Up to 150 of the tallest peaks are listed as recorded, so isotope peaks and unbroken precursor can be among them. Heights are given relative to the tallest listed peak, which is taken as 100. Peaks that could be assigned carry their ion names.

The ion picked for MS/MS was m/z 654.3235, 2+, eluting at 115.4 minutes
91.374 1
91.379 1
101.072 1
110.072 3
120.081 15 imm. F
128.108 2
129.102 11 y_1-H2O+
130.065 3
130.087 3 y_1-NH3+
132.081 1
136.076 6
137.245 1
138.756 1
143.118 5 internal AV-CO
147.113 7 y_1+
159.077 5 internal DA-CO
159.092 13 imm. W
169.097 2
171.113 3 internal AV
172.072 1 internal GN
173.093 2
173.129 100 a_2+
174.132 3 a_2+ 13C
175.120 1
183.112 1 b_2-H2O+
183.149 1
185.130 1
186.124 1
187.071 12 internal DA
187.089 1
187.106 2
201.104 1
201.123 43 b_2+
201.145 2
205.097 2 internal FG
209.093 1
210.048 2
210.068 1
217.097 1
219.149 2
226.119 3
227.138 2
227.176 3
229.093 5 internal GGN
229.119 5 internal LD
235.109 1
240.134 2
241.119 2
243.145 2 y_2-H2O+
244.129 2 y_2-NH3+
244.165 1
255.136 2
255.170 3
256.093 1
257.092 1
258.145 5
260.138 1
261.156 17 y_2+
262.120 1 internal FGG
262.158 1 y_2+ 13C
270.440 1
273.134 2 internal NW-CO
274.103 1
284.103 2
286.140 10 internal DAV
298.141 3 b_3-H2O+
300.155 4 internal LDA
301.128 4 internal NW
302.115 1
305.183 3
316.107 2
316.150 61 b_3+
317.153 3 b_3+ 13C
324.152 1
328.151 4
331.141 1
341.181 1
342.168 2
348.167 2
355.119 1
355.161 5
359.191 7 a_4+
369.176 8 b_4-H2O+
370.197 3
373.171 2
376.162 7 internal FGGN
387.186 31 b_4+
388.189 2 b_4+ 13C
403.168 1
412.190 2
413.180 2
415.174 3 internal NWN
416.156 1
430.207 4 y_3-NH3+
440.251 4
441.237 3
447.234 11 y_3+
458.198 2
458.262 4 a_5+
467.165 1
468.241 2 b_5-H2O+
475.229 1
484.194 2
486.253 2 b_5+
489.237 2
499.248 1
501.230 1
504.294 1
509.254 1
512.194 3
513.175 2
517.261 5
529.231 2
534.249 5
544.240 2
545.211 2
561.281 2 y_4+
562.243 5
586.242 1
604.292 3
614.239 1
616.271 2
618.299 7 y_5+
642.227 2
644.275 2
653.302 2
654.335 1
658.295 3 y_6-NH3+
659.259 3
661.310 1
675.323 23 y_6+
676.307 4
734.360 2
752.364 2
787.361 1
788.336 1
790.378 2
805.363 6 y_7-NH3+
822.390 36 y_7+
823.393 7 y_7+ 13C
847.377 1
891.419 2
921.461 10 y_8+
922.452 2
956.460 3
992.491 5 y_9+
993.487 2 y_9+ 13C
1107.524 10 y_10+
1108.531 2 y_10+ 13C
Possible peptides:
#1 SLDAVFGGNWNK - 0.99
PTMs: none
Molecular formula: C59H86N16O18
Precursor mass error: +1.4 ppm
Explained intensity: 74%
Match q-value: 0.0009
Specificity: one end was not made by the enzyme

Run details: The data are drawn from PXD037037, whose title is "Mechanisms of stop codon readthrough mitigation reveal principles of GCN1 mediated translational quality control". Species listed for the study: Caenorhabditis elegans and Homo sapiens. The peptides come from proteins digested with trypsin. For these measurements the instrument was Q Exactive HF and fragmentation was done by HCD.